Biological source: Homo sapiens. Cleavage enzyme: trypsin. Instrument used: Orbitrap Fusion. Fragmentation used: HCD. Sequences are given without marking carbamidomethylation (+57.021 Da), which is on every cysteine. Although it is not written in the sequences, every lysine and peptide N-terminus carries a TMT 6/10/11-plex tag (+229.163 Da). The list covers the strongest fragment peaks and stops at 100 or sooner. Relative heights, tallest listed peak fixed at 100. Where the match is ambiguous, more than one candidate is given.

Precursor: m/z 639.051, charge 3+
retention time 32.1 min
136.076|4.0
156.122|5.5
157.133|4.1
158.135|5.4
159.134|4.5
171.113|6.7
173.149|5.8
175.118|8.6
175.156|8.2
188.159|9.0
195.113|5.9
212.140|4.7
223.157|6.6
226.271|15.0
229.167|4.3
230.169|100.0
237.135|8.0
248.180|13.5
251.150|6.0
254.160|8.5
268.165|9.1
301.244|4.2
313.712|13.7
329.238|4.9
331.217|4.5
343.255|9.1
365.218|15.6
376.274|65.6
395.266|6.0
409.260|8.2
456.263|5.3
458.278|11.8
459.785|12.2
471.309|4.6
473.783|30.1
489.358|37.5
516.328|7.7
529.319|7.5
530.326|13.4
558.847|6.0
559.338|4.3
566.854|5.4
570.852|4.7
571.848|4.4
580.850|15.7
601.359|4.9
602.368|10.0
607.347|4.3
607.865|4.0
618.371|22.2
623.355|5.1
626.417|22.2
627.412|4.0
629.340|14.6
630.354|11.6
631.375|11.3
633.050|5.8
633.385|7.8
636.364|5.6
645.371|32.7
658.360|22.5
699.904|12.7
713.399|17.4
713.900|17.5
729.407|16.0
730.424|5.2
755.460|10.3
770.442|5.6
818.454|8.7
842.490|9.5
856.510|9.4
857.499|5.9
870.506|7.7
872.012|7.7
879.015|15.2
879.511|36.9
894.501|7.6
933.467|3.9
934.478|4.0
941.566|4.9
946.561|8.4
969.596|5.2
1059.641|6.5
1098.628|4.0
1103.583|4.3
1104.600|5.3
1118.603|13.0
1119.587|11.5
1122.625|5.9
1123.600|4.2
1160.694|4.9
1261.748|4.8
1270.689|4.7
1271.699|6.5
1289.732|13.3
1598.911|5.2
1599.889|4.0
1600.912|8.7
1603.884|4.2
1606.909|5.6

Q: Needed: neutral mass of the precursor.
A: By the relation M = (m/z − 1.00728) × 3, M is 1914.131 Da.

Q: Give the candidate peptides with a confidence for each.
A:
- TKEELTEHIK - secure

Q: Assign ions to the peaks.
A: cleaved tag at 230.17, y1 at 376.27, y2 at 489.36, b7++ at 645.37, b4++ at 473.78, y3 at 626.42, b8++ at 713.90, b6++ at 580.85, y3++ at 313.71, b5++ at 530.33, b7 at 1289.73, y4 at 755.46, y5 at 856.51, b4 at 946.56, b3++ at 409.26, p-NH3+++ at 633.39, b5 at 1059.64, p-H2O+++ at 633.05, b7-H2O++ at 636.36, b9++ at 770.44, y6 at 969.60, b6 at 1160.69, b1 at 331.22, b6-H2O++ at 571.85, y7 at 1098.63